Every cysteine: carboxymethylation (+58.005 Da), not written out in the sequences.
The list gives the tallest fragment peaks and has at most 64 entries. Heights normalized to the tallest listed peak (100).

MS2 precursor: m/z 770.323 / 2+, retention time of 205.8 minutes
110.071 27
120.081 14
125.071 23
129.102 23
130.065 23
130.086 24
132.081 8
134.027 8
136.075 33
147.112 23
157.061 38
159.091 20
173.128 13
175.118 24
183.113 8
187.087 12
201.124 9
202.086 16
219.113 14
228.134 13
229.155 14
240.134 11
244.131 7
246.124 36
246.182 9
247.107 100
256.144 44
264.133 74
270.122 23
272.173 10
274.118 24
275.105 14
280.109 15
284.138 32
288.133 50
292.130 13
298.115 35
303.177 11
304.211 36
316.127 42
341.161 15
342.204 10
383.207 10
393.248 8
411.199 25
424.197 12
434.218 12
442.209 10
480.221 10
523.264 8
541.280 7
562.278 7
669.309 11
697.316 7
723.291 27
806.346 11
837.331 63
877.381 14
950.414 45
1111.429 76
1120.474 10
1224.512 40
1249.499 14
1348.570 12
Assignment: EWLCLNCQMQR
ID confidence: confident
Chemical formula: C63H98N18O21S3 | Bond coverage: 9 of 10 | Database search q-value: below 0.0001 | Neutral mass: 1538.631 Da | Order not shown by the fragments: E1-W2
Fragment ions: 159.091 (imm W); 175.118 (y1); 288.133 (a2); 298.115 (b2-H2O); 303.177 (y2); 316.127 (b2); 411.199 (b3-H2O); 434.218 (y3); 562.278 (y4); 723.291 (y5); 837.331 (y6); 950.414 (y7); 1111.429 (y8); 1224.512 (y9)
Likely co-fragmented peptide: QYPWGTVQVENEAHCDFVK (3+, m/z 770.02): 147.112 (y1); 246.182 (y2); 292.130 (b2); 393.248 (y3); 806.346 (y6); 877.381 (y7); 1120.474 (y9)

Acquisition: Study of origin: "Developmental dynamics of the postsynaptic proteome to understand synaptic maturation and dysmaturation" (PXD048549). The study's record names Callithrix jacchus and Mus musculus. Experimental condition: health: normal; time: adult; extract: postsynaptic density fraction. Enzyme used for proteolysis: trypsin. Peptides were fragmented with HCD and the spectra were recorded on Q Exactive HF-X.